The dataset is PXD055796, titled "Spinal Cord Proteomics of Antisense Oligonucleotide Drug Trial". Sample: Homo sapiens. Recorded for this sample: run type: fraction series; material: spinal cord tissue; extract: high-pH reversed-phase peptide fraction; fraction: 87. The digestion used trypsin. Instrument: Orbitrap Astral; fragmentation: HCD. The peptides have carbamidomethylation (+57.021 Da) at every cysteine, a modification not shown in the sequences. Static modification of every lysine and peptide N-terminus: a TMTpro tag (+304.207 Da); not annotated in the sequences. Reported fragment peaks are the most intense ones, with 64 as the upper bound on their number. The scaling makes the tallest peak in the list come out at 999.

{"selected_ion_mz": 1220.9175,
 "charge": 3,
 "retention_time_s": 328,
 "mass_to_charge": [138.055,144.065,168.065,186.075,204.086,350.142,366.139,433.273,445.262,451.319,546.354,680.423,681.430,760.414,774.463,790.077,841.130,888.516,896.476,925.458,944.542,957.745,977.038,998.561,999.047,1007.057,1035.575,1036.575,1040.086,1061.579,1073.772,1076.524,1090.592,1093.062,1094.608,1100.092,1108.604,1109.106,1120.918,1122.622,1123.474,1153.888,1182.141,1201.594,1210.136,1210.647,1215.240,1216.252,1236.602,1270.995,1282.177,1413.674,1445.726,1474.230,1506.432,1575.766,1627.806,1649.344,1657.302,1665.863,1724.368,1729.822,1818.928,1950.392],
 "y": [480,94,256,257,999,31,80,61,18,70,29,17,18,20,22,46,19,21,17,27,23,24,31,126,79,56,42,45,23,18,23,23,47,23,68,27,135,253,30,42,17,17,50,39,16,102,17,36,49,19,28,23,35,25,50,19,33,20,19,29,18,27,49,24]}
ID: QIVENFSPNQTK plus an N-glycan near 1648 Da; its composition is open
How sure: 90%
Competing matches: none found
Peak annotations:
138.055 → oxonium HexNAc fragment
144.065 → oxonium HexNAc fragment
168.065 → oxonium HexNAc-2H2O
186.075 → oxonium HexNAc-H2O
204.086 → oxonium HexNAc
366.139 → oxonium HexHexNAc
433.273 → b1
451.319 → y1
546.354 → b2
680.423 → y3
774.463 → b4
888.516 → b5
1007.057 → Y0²⁺
1035.575 → b6
1036.575 → b6 isotope
1094.608 → a7
1108.604 → y7-NH3
1122.622 → b7
1210.136 → Y2²⁺